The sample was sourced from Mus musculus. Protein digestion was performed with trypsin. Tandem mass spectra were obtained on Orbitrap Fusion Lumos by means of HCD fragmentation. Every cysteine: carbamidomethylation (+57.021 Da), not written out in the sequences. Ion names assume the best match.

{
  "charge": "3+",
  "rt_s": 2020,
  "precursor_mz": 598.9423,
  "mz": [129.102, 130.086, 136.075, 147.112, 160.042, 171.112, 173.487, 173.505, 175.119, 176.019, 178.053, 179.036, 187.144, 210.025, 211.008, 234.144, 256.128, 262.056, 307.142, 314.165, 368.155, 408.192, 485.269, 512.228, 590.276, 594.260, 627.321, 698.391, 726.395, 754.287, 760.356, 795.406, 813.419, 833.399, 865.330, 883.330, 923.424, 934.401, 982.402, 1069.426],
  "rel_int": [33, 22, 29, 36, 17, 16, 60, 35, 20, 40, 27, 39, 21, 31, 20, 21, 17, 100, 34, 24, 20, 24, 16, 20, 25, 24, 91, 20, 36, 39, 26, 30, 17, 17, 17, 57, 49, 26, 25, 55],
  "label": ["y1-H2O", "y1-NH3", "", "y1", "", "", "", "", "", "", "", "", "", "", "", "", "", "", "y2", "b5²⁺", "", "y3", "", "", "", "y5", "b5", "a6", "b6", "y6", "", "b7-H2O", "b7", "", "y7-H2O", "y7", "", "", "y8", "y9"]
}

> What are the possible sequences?
VRENQVSVECDATCK (very high)

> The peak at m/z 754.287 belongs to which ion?
You are looking at y6 at m/z 754.287, which corresponds to the last 6 residues (CDATCK), charge 1+.